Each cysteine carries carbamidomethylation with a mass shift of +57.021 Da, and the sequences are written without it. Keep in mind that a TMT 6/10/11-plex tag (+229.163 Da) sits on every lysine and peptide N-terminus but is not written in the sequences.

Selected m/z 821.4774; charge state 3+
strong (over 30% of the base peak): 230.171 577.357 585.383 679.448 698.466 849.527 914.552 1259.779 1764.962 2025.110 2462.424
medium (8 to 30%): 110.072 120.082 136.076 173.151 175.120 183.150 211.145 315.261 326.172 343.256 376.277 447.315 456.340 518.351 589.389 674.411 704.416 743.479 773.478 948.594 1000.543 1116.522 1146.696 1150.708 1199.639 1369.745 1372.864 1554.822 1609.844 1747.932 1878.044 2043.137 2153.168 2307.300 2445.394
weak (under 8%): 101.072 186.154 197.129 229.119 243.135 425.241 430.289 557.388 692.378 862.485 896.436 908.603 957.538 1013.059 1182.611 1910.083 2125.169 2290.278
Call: LLEIPLGQGINQYDFKR [near certain]
Mods: only the fixed ones
Theoretical neutral mass: 2461.4099 Da
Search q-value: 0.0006
From protein: Bifunctional purine biosynthesis protein PurH (purH, Q0KEC0)
Location: 360-376
Protein's organism: Cupriavidus necator
Order not shown by the fragments: P5-L6, G7-Q8, N11-Q12, Y13-D14, F15-K16
Marked peaks:
101.072,Imm-Q
120.082,Imm-F
136.076,Imm-Y
175.120,y1
230.171,intact tag
315.261,a1
343.256,b1
456.340,b2
557.388,a3
585.383,b3
679.448,y3
698.466,b4
908.603,b6
957.538,y5
1150.708,b9
1182.611,y7-NH3
1199.639,y7
1369.745,y9
1554.822,y11
1747.932,y13-NH3
1764.962,y13
1878.044,y14
2462.424,precursor

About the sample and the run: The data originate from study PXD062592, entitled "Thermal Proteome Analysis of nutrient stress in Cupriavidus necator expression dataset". This one is from Cupriavidus necator H16. Digestion enzyme: trypsin. Spectrometer: Q Exactive. Fragment m/z values are singly charged equivalents where a charge could be assigned, and as recorded otherwise.